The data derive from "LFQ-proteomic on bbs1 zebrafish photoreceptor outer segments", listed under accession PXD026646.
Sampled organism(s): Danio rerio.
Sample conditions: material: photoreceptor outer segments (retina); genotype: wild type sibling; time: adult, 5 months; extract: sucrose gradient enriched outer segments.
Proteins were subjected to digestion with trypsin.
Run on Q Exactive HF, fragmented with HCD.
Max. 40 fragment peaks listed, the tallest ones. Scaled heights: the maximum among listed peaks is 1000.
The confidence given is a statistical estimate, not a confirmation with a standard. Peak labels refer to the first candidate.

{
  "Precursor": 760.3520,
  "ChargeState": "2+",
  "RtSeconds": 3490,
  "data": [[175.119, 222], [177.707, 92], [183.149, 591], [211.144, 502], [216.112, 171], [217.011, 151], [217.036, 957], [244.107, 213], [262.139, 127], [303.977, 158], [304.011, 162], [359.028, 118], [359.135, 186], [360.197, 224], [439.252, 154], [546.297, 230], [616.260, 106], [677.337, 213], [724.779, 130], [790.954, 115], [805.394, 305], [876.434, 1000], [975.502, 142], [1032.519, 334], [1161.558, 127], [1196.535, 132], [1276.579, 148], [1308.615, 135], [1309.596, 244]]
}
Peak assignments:
175.119 y1
216.112 a2
244.107 b2
359.135 b3
360.197 y3
546.297 y5
677.337 y6
805.394 y7
876.434 y8
975.502 y9
1032.519 y10
1161.558 y11
1276.579 y12
Top candidate: GWDEGVAQMSVGQR
Probability: 0.99
Lower-ranked matches: none in contention
Mods: none
Formula: C63H98N20O22S
Bonds covered: 10 of 13
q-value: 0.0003
Source protein: peptidylprolyl isomerase (fkbp1aa, Q6PBJ8)
Organism: Danio rerio